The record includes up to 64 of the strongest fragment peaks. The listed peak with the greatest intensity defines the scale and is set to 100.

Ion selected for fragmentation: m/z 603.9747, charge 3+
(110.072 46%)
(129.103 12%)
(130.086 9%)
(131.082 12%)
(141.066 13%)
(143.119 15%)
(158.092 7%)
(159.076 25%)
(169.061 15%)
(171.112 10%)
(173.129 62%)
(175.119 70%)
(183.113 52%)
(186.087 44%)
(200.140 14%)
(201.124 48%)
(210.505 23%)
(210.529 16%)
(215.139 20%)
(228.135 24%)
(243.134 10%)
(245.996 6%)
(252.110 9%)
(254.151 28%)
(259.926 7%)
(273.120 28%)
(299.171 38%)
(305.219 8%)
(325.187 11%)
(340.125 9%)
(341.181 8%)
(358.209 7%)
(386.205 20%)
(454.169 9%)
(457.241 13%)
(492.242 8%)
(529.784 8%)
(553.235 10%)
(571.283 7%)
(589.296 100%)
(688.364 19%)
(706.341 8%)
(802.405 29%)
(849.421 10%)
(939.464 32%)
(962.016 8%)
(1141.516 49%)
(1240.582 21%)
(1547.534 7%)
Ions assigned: Imm-H = 110.072, internal SA-CO = 131.082, internal SA-H2O = 141.066, internal AV-CO = 143.119, y1-NH3 = 158.092, internal SA = 159.076, internal AV = 171.112, a2 = 173.129, y1 = 175.119, b2-H2O = 183.113, internal AN = 186.087, internal NL-CO = 200.140, b2 = 201.124, internal NL = 228.135, internal HN = 252.110, b3-H2O = 254.151, y2-NH3 = 273.120, internal ANL = 299.171, internal SDH = 340.125, a4 = 358.209, b4 = 386.205, internal SDHN = 454.169, y4 = 492.242, y5-H2O = 571.283, y5 = 589.296, y6 = 688.364, y7 = 802.405, y8 = 939.464, y10 = 1141.516, y11 = 1240.582
Candidates:
- ISANLAVSDHNVPTTDR	0.99
Formula: C75H124N24O28
Precursor mass error: +0.3 ppm
Cleavages seen: 10 of 16
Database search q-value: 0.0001
Taxon: Cupriavidus necator
Observed mass: 1808.902 Da

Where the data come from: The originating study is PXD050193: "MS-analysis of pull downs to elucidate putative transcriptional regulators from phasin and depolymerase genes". The material is from Cupriavidus necator H16. The protease used was trypsin. The mass spectrometer used for acquisition was Q Exactive HF. Where isotope peaks gave a fragment's charge, it was converted to its singly charged m/z.